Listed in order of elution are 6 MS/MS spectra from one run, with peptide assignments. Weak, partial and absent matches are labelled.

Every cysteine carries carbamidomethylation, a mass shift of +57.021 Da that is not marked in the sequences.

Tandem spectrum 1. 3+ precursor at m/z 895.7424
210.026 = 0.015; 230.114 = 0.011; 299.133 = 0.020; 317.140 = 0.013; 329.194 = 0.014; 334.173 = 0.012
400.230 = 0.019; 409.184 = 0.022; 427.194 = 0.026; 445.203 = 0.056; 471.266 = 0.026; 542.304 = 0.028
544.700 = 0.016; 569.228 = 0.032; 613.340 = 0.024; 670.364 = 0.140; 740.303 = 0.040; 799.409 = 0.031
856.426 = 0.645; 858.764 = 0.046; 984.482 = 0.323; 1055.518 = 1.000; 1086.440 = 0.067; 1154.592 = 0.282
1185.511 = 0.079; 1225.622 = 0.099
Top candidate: AASSQPGAGGGGDGNM(+15.99)QAVAQGEGAAAAGPR at M+1 - 0.50 / AASSQP(+15.99)GAGGGGDGNMQAVAQGEGAAAAGPR at M+1 - 0.50
Fragment ions (best match):
mz,ion
329.194,y3+
400.230,y4+
471.266,y5+
542.304,y6+
613.340,y7+
670.364,y8+
799.409,y9+
856.426,y10+
984.482,y11+
1055.518,y12+
1154.592,y13+
1225.622,y14+
230.114,b3+
317.140,b4+
445.203,b5+
299.133,b4-H2O+
427.194,b5-H2O+

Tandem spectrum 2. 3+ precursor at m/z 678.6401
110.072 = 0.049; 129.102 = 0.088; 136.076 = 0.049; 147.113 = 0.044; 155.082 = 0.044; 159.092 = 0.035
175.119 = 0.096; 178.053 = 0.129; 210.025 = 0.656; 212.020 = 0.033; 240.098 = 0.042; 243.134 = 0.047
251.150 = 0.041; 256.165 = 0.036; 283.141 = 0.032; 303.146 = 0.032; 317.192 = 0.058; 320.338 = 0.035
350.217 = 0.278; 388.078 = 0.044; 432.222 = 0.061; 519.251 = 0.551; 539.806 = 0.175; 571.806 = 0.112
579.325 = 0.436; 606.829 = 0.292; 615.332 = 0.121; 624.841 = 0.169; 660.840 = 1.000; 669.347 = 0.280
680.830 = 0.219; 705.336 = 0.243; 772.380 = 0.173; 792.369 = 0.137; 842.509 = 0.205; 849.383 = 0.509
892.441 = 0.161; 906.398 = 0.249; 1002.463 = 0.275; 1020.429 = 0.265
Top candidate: AALEQGAGGSGGGGGGGSWSDAAR at M+1 - 0.90
Fragment ions:
mz,ion
175.119,y1+
317.192,y3+
432.222,y4+
519.251,y5+
705.336,y6+
792.369,y7+
849.383,y8+
906.398,y9+
256.165,b3+
159.092,W immonium

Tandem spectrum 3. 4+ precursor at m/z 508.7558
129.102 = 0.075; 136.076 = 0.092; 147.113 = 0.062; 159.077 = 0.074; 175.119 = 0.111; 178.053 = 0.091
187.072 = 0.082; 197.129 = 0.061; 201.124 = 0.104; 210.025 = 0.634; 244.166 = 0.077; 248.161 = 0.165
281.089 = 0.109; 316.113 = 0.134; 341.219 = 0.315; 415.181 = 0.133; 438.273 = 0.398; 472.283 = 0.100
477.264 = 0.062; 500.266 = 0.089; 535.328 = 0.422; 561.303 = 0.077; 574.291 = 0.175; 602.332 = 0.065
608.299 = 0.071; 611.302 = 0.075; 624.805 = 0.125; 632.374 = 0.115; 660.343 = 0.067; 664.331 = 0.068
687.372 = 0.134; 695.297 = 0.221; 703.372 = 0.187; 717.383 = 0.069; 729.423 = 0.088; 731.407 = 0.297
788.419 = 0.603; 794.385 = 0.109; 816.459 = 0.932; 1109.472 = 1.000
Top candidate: DAEVVEEEHAPPPPPPPPK - 0.99
Fragment ions:
mz,ion
147.113,y1+
244.166,y2+
341.219,y3+
438.273,y4+
535.328,y5+
632.374,y6+
729.423,y7+
187.072,b2+
316.113,b3+
415.181,b4+
1109.472,b10+
129.102,y1-H2O+
159.077,a2+

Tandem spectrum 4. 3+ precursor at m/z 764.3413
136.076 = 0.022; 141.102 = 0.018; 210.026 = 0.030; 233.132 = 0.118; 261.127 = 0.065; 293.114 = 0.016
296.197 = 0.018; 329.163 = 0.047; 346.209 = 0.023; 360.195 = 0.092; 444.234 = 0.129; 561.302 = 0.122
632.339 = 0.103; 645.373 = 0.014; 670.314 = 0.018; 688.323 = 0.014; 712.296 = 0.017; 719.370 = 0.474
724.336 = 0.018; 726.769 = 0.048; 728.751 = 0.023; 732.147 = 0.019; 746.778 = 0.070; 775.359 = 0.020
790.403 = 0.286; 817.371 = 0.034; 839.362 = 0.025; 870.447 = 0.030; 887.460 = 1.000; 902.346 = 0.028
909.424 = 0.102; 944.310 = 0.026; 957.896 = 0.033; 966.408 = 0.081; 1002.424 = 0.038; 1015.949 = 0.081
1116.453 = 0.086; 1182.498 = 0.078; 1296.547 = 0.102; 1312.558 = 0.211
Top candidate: M(+15.99)LVDGGVEYEDGTPASASQQAK with a sodium ion in place of a proton (+21.982 Da); the site is not settled - 0.90
Fragment ions:
mz,ion
346.209,y3+
561.302,y5+
632.339,y6+
719.370,y7+
790.403,y8+
887.460,y9+
444.234,y9++
966.408,y19++
1015.949,y20++
261.127,b2+
360.195,b3+
839.362,b8+
1002.424,b9+
957.896,y19-NH3++
296.197,b3-CH4SO+
670.314,b7-H2O+
775.359,b8-CH4SO+
1182.498,b11-CH4SO+
233.132,a2+
293.114,int YE
136.076,Y immonium

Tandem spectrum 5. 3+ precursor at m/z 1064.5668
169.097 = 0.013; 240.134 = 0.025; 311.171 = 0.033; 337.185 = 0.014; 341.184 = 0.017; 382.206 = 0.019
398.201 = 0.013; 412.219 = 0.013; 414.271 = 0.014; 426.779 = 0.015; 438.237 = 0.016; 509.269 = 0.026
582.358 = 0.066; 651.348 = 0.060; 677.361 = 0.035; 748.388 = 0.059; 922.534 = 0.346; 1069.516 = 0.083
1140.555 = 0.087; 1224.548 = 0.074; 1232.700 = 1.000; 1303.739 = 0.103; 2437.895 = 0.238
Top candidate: AAPAAASSAAASAAAPAPAPTAAAAPAAAPATAPAPAVK at M+1 - 0.90
Fragment ions:
mz,ion
414.271,y4+
582.358,y6+
922.534,y10+
1232.700,y14+
1303.739,y15+
240.134,b3+
311.171,b4+
382.206,b5+
1069.516,b14+
1140.555,b15+
169.097,int AP
337.185,int APAP
341.184,int APTA
398.201,int PAAAS
412.219,int PTAAA
438.237,int PAPTA
509.269,int PAPTAA

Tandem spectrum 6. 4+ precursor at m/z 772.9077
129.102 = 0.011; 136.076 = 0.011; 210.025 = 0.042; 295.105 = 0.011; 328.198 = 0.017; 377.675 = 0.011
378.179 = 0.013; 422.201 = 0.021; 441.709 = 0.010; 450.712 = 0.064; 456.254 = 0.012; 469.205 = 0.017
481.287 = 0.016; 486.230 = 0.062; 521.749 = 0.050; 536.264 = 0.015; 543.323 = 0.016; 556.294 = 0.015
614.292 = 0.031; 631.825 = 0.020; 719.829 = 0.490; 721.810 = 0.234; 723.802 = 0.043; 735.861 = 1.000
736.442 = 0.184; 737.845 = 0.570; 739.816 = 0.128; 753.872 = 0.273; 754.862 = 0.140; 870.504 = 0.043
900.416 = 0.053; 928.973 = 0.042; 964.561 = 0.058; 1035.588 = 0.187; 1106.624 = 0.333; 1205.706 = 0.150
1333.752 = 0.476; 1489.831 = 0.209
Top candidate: QSAQAQSAAGAAAGGVAGAAGVGAVAAEVPLHLTR at M+3 - 0.90
Fragment ions:
mz,ion
736.442,y6+
964.561,y8+
1035.588,y9+
1106.624,y10+
1205.706,y11+
1333.752,y13+
1489.831,y15+
486.230,b5+
614.292,b6+
900.416,b10+
469.205,b5-NH3+

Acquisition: The biological source of the sample is Chlamydomonas reinhardtii. Sample details: material: isolated lipid droplets; treatment: nitrogen starvation; genotype: wild type. Proteins were subjected to digestion with trypsin. The instrument used was Q Exactive HF.